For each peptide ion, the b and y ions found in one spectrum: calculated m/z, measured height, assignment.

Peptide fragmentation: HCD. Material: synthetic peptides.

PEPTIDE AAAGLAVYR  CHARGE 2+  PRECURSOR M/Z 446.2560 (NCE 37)
136.0737 [10] immonium Y
143.0815 [79] b2
175.1190 [36] y1
214.1186 [8] b3
271.1401 [10] b4
338.1823 [15] y2
437.2507 [33] y3
508.2878 [100] y4
621.3719 [26] y5
678.3933 [97] y6
749.4304 [95] y7
820.4676 [11] y8

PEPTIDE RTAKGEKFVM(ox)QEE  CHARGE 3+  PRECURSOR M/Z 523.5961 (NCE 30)
148.0604 [100] y1
277.1030 [14] y2
322.1797 [10] b6^2+
329.1932 [14] b3
386.2272 [19] b7^2+
405.1616 [10] y3
457.2881 [19] b4
459.7614 [24] b8^2+
509.2956 [86] b9^2+
552.1970 [10] y4
582.8134 [81] b10^2+
643.3522 [14] b6
646.8427 [95] b11^2+
711.3639 [67] b12^2+
771.4471 [5] b7
1017.5840 [5] b9

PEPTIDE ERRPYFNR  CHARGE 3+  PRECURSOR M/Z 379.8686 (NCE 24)
175.1190 [29] y1
218.6188 [7] y3^2+
221.6297 [67] b3^2+
286.1510 [5] b2
289.1619 [38] y2
348.6768 [26] y5^2+
351.6877 [12] b5^2+
425.2219 [45] b6^2+
426.7274 [33] y6^2+
436.2303 [100] y3
442.2521 [7] b3
482.2434 [60] b7^2+
599.2936 [24] y4
696.3464 [52] y5

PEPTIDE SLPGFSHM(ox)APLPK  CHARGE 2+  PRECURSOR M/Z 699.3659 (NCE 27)
201.1234 [2] b2
244.1656 [9] y2
454.3024 [2] y4
522.2708 [2] y9^2+
550.7815 [1] y10^2+
599.3079 [100] y11^2+
655.8499 [1] y12^2+
672.3749 [1] y6
809.4338 [2] y7
896.4658 [3] y8
1100.5558 [2] y10
1154.5663 [3] b11
1197.6085 [6] y11

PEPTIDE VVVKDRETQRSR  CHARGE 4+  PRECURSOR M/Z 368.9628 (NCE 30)
199.1441 [3] b2
311.5055 [4] y7^3+
324.1828 [6] y5^2+
392.5462 [10] y9^3+
425.5690 [100] y10^3+
458.5918 [85] y11^3+
466.7547 [6] y7^2+
524.2681 [3] y8^2+
588.3156 [6] y9^2+
637.8499 [1] y10^2+

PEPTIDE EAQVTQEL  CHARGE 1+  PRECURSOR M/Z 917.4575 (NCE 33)
132.1019 [14] y1
201.0870 [7] b2
261.1445 [6] y2
329.1456 [100] b3
389.2031 [7] y3
428.2140 [19] b4
490.2508 [6] y4
529.2617 [10] b5
657.3203 [3] b6
786.3629 [3] b7

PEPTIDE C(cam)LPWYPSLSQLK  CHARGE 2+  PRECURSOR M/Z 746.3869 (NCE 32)
147.1128 [3] y1
260.1969 [3] y2
274.1220 [17] b2
371.1747 [4] b3
386.7318 [3] y7^2+
388.2554 [1] y3
468.2635 [2] y8^2+
475.2875 [8] y4
588.3715 [3] y5
609.8295 [25] y10^2+
675.4036 [5] y6
772.4564 [100] y7
935.5197 [55] y8
1121.5990 [15] y9
1218.6517 [54] y10

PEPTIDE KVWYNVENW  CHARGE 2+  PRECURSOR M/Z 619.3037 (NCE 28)
205.0972 [86] y1
228.1707 [14] b2
319.1401 [87] y2
414.2500 [37] b3
448.1827 [13] y3
460.2372 [6] b7^2+
547.2511 [8] y4
577.3133 [26] b4
661.2940 [5] y5
691.3562 [22] b5
790.4246 [63] b6
824.3574 [5] y6
919.4672 [100] b7
1010.4366 [5] y7
1033.5101 [100] b8

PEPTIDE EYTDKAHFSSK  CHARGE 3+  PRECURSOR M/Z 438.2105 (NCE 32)
147.1128 [39] y1
234.1448 [42] y2
293.1132 [6] b2
303.1557 [15] y5^2+
321.1768 [48] y3
338.6743 [12] y6^2+
402.7218 [66] y7^2+
460.2352 [67] y8^2+
468.2453 [69] y4
510.7591 [100] y9^2+
540.2433 [5] b9^2+
583.7593 [12] b10^2+
592.2908 [10] y10^2+
605.3042 [41] y5
676.3413 [56] y6
804.4363 [18] y7
919.4632 [6] y8

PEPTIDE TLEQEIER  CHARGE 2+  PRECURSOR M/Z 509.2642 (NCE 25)
175.1190 [5] y1
215.1390 [39] b2
304.1616 [9] y2
344.1816 [7] b3
402.1983 [5] y6^2+
417.2456 [8] y3
458.7404 [7] y7^2+
472.2402 [1] b4
546.2882 [14] y4
601.2828 [2] b5
674.3468 [30] y5
803.3893 [100] y6
916.4734 [3] y7

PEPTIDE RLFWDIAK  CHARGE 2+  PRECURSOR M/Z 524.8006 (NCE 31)
147.1128 [29] y1
218.1499 [28] y2
331.2340 [17] y3
359.6872 [2] b5^2+
417.2609 [4] b3
446.2609 [2] y4
603.3401 [4] b4
632.3402 [1] y5
718.3671 [100] b5
779.4086 [1] y6
831.4512 [33] b6
892.4927 [2] y7
902.4883 [30] b7

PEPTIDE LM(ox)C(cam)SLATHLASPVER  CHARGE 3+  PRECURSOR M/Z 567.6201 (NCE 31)
175.1190 [17] y1
261.1267 [30] b2
403.2299 [2] y3
421.1574 [3] b3
454.7511 [15] y8^2+
465.7122 [13] b8^2+
500.2827 [22] y4
505.2749 [10] y9^2+
508.1894 [3] b4
522.2543 [3] b9^2+
540.7935 [12] y10^2+
587.3148 [28] y5
597.3355 [10] y11^2+
640.8515 [25] y12^2+
658.3519 [58] y6
720.8668 [100] y13^2+
771.4359 [32] y7
794.3845 [23] y14^2+
908.4948 [12] y8
1009.5425 [8] y9
1080.5796 [5] y10

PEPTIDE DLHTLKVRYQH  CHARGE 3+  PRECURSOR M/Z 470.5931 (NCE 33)
156.0768 [100] y1
229.1183 [3] b2
351.6877 [1] y5^2+
366.1772 [13] b3
404.2398 [2] b7^2+
415.7352 [8] y6^2+
447.1987 [1] y3
467.2249 [3] b4
472.2773 [6] y7^2+
482.2903 [2] b8^2+
522.8011 [24] y8^2+
563.8220 [2] b9^2+
591.3306 [11] y9^2+
603.2997 [3] y4
627.8513 [2] b10^2+
702.3682 [5] y5
830.4631 [5] y6
943.5472 [2] y7

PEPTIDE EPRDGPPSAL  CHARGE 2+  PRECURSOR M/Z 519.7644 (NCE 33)
132.1019 [100] y1
203.1390 [83] y2
227.1026 [3] b2
326.6561 [78] b6^2+
375.1825 [22] b7^2+
383.2037 [3] b3
387.2238 [17] y4
418.6985 [8] b8^2+
454.2170 [8] b9^2+
484.2766 [14] y5
498.2307 [8] b4
555.2521 [33] b5
652.3049 [25] b6
812.4261 [6] y8
836.3897 [61] b8
907.4268 [53] b9